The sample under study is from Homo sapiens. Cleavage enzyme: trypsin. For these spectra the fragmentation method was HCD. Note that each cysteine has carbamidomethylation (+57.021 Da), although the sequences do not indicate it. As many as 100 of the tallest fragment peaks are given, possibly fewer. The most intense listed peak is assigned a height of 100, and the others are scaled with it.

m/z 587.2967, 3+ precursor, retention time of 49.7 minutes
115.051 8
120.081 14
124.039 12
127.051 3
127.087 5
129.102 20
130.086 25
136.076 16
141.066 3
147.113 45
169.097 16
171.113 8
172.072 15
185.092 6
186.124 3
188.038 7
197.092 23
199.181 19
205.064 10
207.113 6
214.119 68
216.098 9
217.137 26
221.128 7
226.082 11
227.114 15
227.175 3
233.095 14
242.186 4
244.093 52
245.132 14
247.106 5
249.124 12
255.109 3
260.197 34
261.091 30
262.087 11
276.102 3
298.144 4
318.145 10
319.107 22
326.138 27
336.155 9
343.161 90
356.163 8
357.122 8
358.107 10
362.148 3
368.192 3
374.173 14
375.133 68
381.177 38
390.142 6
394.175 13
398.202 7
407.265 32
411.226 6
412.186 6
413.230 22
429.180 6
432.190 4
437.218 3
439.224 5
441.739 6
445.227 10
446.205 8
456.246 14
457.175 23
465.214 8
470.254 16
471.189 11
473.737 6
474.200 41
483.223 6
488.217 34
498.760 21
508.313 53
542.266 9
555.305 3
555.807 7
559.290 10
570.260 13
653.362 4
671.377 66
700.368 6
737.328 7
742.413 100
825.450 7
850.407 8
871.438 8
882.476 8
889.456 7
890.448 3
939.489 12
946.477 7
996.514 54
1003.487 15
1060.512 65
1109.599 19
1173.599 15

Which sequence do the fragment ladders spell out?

With m/z 587.2967 and charge 3+, the precursor has a neutral mass of 1758.868 Da.

Take water plus a proton (19.018) as the start and read the y series from the C-terminus:
y1 147.113: +128.095 = K
y2 260.197: +113.084 = L/I
y3 407.265: +147.068 = F
y4 508.313: +101.048 = T
y5 671.377: +163.064 = Y
y6 742.413: +71.036 = A
y7 889.456: +147.043 = M(+15.99)
y8 946.477: +57.021 = G
y9 1003.487: +57.010 = G
y10 1060.512: +57.025 = G
y11 1173.599: +113.087 = L/I
Final y -> MH+: 586.28 = a gap, left open

b fragments, read from the N-terminus, starting with one proton (1.007):
b2 214.119: +213.112 = a gap (could be G + R, or N + V, in either order)
b3 343.161: +129.042 = E
b4 474.200: +131.039 = M
b6 700.368: +226.168 = tentatively L/I + L/I
b(n) 871.438: +171.070 = a gap (could be G + N, in either order)

From b 474.200, y 1173.599 and the neutral mass: 113.08 = L/I

These steps get as far as <gap 213.112>EMLLGGGM[+15.9949]AYTFLK, leaving the gaps open. L is written for L/I.

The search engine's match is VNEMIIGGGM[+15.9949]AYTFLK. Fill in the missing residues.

213.112 = VN (calculated 213.111)
Whole peptide: calculated 1758.868 Da, measured 1758.868.

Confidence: confident
Peak labels: 115.05 (internal GG), 120.08 (imm(F)), 129.10 (y(1)-H2O), 130.09 (y(1)-NH3), 136.08 (imm(Y)), 147.11 (y(1)), 171.11 (internal IG), 172.07 (internal GGG), 186.12 (a(2)), 197.09 (b(2)-NH3), 199.18 (internal II-CO), 205.06 (internal GM[+15.9949]), 214.12 (b(2)), 216.10 (internal NE-CO), 217.14 (internal MI-CO), 221.13 (internal TF-CO), 226.08 (internal NE-H2O), 227.18 (internal II), 233.10 (internal EM-CO), 242.19 (y(2)-H2O), 244.09 (internal NE), 245.13 (internal MI), 249.12 (internal TF), 260.20 (y(2)), 261.09 (internal EM), 262.09 (internal GGM[+15.9949]), 276.10 (internal GM[+15.9949]A), 318.15 (internal AYT-H2O), 319.11 (internal GGGM[+15.9949]), 326.14 (b(3)-NH3), 336.16 (internal AYT), 343.16 (b(3)), 356.16 (internal EMI-H2O), 357.12 (internal NEM-H2O), 374.17 (internal EMI), 375.13 (internal NEM), 394.18 (internal YTF-H2O), 407.27 (y(3)), 412.19 (internal YTF), 413.23 (y(7)-CH4SO^2), 441.74 (y(8)-CH4SO^2), 445.23 (y(7)^2), 446.21 (a(4)), 457.18 (b(4)-NH3), 473.74 (y(8)^2), 474.20 (b(4)), 483.22 (internal AYTF), 488.22 (internal NEMI), 508.31 (y(4)), 570.26 (b(5)-NH3), 653.36 (y(5)-H2O), 671.38 (y(5)), 700.37 (b(6)), 742.41 (y(6)), 825.45 (y(7)-CH4SO), 871.44 (b(9)), 882.48 (y(8)-CH4SO), 889.46 (y(7)), 939.49 (y(9)-CH4SO), 946.48 (y(8)), 996.51 (y(10)-CH4SO), 1003.49 (y(9)), 1060.51 (y(10)), 1109.60 (y(11)-CH4SO), 1173.60 (y(11))